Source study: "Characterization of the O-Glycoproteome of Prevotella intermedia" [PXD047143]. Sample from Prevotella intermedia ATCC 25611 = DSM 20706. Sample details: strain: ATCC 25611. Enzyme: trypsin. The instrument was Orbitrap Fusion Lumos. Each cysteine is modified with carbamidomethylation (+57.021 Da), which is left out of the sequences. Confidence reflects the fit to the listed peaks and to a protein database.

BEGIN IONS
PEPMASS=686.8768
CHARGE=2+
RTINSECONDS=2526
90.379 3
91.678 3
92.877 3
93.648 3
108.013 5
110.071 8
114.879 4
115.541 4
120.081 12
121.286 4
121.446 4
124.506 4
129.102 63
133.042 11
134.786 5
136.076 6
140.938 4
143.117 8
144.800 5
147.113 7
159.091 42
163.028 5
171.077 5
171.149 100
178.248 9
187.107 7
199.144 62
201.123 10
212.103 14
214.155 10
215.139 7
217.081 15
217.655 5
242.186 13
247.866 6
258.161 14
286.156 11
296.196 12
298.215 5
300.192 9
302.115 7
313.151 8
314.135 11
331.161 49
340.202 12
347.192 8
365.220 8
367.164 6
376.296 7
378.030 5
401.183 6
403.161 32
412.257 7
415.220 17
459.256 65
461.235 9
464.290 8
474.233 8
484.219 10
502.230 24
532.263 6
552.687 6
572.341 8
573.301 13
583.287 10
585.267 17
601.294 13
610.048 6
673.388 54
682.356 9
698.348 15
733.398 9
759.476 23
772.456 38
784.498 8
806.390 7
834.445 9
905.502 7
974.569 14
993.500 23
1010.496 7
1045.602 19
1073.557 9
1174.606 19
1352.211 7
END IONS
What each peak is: 159.09: Imm-W, 171.15: a_2, 199.14: b_2, 201.12: internal VT, 212.10: internal PN, 215.14: internal TI, 217.08: y_2-NH3, 242.19: internal IK, 258.16: internal WV-CO, 286.16: internal WV, 300.19: b_3, 302.12: internal DW, 313.15: y_3-H2O, 314.14: y_3-NH3, 331.16: y_3, 401.18: internal DWV, 403.16: internal TDW, 415.22: b_4, 459.26: y_4, 502.23: internal VTDW, 572.34: y_5, 573.30: a_5, 583.29: b_5-H2O, 601.29: b_5, 673.39: y_6, 682.36: b_6-H2O, 772.46: y_7, 1073.56: y_9, 1174.61: y_10
First choice: VVTDWVTIKPNT
Estimated confidence: secure, 99%
Mods: none
Explained intensity: 58%
Bonds covered: 8 of 11
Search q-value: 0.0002
Observed mass: 1371.739 Da